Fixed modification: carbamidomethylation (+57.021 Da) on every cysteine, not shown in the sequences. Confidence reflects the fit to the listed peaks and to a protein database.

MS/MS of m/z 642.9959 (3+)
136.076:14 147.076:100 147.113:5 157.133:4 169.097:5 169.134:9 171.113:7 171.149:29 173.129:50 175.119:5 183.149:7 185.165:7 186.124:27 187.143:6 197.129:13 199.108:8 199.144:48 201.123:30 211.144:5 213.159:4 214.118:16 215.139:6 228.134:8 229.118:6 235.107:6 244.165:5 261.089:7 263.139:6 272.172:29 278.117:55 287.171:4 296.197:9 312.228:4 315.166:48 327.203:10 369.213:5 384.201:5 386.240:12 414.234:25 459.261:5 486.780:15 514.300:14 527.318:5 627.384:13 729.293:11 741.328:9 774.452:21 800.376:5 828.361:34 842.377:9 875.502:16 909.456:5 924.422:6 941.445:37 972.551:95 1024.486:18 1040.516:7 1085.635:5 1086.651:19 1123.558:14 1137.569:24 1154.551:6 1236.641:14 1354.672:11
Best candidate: SLNVLSNNEFHVPVVMQ
Estimated probability: 90%
Other contenders: n/a
Modified residues: none; Chemical formula: C85H135N23O26S; Monoisotopic mass: 1925.9669 Da; Precursor mass error: -0.6 ppm; Bonds covered: 7 of 16; Organism: Nematostella vectensis; Peptide ends: one end was not made by the enzyme
Ion assignments: 147.076 -> y1; 173.129 -> a2; 201.123 -> b2; 261.089 -> y2-17; 278.117 -> y2; 287.171 -> a3; 296.197 -> int. VPV; 315.166 -> b3; 327.203 -> int. LNV; 384.201 -> int. FHV; 386.240 -> a4; 414.234 -> b4; 527.318 -> b5; 1354.672 -> b12

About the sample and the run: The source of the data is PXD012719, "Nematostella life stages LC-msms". The specimen is from Nematostella vectensis. Digestion: trypsin. Analysis was carried out on Q Exactive. Fragment m/z values are singly charged equivalents where a charge could be assigned, and as recorded otherwise.